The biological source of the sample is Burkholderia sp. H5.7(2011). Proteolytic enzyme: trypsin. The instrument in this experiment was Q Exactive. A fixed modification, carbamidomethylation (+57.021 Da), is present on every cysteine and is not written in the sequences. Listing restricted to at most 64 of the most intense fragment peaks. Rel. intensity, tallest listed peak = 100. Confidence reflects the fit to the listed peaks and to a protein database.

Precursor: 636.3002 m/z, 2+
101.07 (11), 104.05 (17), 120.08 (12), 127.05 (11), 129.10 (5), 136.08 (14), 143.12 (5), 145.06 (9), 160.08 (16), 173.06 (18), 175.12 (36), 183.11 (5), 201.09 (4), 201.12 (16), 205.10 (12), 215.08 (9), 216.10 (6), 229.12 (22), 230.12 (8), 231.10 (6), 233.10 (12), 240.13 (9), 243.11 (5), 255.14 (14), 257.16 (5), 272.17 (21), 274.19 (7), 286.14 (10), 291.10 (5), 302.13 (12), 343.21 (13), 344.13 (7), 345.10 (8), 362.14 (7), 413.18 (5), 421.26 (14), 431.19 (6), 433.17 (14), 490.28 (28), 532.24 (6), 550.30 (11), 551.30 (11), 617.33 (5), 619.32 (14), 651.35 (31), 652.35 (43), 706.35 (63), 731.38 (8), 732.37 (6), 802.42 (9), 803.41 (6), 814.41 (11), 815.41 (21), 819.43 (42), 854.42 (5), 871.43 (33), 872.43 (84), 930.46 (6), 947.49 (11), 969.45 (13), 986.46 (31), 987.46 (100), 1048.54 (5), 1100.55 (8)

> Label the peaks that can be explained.
imm F = 120.08; imm Y = 136.08; a2 = 145.06; b2 = 173.06; y1 = 175.12; y2-NH3 = 257.16; y2 = 274.19; b3 = 286.14; y3 = 421.26; y4 = 550.30; y5 = 651.35; y6 = 814.41; y7 = 871.43; y8 = 986.46

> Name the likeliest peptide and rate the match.
GDIDGYTEFVR
Match confidence: 0.99

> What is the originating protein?
Aspartate--tRNA(Asp/Asn) ligase (aspS, A0AA88Z7L7, Burkholderia cepacia), residues 336 to 346; number of other genes with the same peptide: 1.

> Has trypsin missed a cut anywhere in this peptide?
There are none.

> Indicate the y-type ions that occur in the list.
y1, y2, y3, y4, y5, y6, y7 and y8.

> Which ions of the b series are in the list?
b2 and b3.